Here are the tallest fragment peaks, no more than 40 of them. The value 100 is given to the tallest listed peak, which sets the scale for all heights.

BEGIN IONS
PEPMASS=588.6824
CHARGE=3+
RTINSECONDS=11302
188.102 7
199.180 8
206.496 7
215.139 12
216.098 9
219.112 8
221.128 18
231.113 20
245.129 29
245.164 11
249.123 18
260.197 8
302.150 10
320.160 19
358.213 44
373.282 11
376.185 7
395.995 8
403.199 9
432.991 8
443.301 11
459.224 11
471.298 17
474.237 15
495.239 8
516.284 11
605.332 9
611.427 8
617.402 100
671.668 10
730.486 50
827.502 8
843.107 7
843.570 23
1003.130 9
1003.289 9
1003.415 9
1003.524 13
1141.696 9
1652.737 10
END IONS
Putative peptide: TATFALTNTLLPFLLK 85%
PTMs: none | Calculated mass: 1763.0233 Da | Error: +1.2 ppm | Matched intensity: 53% | Backbone bonds with an ion: 6 of 15 | Source protein: alanine dehydrogenase (CT0650, Q8KEN6) | Taxon: Chlorobaculum tepidum
Annotation: y2 (260.197); int. ATF-H2O (302.150); int. ATF (320.160); int. LPF (358.213); y3 (373.282); b4-H2O (403.199); int. LLPF (471.298); b5-H2O (474.237); b6 (605.332); y5 (617.402); y6 (730.486); y7 (843.570); y10-H2O (1141.696)

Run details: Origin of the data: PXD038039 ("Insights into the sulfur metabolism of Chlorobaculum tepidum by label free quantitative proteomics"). Material from Chlorobaculum tepidum TLS was analysed. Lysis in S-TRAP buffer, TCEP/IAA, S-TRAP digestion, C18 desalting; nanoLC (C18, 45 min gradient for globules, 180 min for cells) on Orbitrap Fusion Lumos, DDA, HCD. Sample details: material: whole cell lysate; time: 40 hours post incubation. Cleavage enzyme: trypsin. Fragmentation was done with HCD.